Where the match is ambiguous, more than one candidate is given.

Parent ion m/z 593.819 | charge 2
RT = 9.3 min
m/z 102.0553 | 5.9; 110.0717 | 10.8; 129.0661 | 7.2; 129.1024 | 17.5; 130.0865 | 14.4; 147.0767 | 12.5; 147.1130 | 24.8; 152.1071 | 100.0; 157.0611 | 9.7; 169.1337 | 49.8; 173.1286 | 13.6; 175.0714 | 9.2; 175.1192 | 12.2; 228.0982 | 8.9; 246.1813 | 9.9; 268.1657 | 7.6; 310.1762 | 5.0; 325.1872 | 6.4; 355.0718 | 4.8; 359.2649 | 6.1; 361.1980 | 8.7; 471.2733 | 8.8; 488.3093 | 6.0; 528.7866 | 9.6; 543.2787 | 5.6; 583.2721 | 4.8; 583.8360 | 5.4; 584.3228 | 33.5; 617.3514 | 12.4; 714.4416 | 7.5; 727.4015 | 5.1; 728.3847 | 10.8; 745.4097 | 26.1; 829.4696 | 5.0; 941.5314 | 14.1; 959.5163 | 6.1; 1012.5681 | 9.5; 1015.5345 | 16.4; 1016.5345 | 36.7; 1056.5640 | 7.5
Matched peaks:
102.06: imm E
129.10: y1-H2O
130.09: y1-NH3
147.08: a2
147.11: y1
157.06: b2-H2O
175.07: b2
228.10: b3-H2O
246.18: y2
359.26: y3
471.27: y7 2+
488.31: y4
583.27: K[Crotonyl]QEE internal
617.35: y5
727.40: y6-H2O
728.38: y6-NH3
745.41: y6
941.53: y7
1012.57: y8
Proposed peptide: SSAK[Crotonyl]QEELVK
Certainty: very strong, 99%
PTMs: crotonylation on K4 | Monoisotopic mass: 1185.6241 Da | Backbone bonds with an ion: 8 of 9 | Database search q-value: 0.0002 | Source protein: Arginine repressor (argR, P0A6D1) | Protein positions: 3-12 | Neutral mass: 1185.623 Da

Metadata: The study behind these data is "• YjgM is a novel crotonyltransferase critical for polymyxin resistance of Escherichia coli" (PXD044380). Sample organism: Escherichia coli. Sample details: material: whole-cell protein; genotype: wild type; extract: crotonyl-lysine peptide enrichment. The sample was digested using trypsin. Instrument: Q Exactive (fragmentation by HCD).